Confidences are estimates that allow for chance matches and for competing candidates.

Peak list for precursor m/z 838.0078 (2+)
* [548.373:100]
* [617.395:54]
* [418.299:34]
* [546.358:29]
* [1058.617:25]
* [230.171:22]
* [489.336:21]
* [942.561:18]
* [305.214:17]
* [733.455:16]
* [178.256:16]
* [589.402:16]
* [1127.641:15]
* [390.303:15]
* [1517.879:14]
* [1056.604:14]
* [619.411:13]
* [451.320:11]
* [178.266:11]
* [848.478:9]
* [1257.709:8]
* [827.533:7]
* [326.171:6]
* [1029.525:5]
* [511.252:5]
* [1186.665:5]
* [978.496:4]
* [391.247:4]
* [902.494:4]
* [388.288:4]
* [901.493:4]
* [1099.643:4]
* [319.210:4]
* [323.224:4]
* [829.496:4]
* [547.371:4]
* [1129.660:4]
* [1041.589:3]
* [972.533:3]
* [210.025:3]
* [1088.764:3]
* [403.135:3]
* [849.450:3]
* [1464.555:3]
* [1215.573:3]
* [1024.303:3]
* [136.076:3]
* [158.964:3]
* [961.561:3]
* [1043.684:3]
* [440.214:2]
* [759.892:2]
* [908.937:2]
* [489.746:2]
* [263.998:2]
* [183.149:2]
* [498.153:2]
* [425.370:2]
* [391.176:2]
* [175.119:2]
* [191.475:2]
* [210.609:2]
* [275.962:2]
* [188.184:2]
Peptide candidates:
- [TMTpro]-LAGAPLDNAPK[TMTpro] (99%)
PTMs: a TMTpro tag on the N-terminus and a TMTpro tag on K11
Chemical formula: C63[13C]14H129N15[15N]4O21
Calculated mass: 1673.9962 Da
Error: +2.9 ppm
Explained intensity: 73%
Bond coverage: 10 of 10
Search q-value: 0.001
Protein: Large ribosomal subunit protein bL12m (Mrpl12, Q9DB15)
Protein positions: 49-59
Stretches of unproven order: none
Peak annotations:
whole tag: 305.21
PLD internal: 326.17
a1: 390.30
b1: 418.30
PLDN internal: 440.21
y1: 451.32
b2: 489.34
PLDNA internal: 511.25
b3: 546.36
y2: 548.37
a4: 589.40
b4: 617.40
y3: 619.41
y4: 733.46
b6: 827.53
parent-NH3++: 829.50
y5: 848.48
b7: 942.56
y6: 961.56
y7-NH3: 1041.59
b8: 1056.60
y7: 1058.62
a9: 1099.64
b9: 1127.64
y8: 1129.66
y10: 1257.71

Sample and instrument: Sample origin: Mus musculus. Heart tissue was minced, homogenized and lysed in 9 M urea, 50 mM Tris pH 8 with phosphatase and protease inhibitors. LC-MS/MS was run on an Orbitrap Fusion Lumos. Recorded for this sample: material: heart. The proteins had been digested by trypsin. Instrument = Orbitrap Fusion Lumos; fragmentation = HCD.